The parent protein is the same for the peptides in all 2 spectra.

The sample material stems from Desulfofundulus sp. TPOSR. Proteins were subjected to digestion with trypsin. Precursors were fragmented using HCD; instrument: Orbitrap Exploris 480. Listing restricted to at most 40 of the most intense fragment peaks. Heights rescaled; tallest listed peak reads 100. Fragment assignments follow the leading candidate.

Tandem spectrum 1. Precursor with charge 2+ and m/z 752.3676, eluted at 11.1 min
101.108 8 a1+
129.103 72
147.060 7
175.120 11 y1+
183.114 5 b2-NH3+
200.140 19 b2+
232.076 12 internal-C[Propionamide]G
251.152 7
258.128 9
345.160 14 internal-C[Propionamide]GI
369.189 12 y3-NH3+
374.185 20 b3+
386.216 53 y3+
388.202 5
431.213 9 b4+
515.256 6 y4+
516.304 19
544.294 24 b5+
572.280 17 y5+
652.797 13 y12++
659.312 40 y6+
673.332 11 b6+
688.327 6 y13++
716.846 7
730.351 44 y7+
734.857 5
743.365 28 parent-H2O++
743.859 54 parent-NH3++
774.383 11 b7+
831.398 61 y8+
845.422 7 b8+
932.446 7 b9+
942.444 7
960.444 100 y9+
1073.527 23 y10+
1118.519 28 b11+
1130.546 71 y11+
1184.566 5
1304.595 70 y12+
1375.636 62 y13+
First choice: KAC[Propionamide]GIETASGEPNR, very high

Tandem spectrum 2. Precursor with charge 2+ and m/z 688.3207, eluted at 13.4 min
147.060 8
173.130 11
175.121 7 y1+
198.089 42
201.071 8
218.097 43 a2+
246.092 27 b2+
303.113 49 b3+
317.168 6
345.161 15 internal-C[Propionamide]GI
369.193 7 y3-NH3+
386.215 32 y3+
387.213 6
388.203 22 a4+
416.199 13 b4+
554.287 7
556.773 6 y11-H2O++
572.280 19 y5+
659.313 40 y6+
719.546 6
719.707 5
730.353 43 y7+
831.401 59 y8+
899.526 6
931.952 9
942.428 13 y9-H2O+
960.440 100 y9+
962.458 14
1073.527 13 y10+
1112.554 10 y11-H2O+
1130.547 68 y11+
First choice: AC[Propionamide]GIETASGEPNR, very high

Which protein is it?
Large ribosomal subunit protein uL11 (rplK, A0A1M6LZB5, Desulfofundulus thermosubterraneus).

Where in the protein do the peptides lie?
KACGIETASGEPNR (81-94), ACGIETASGEPNR (82-94).

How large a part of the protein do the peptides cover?
10% of the sequence (14 out of 142 residues).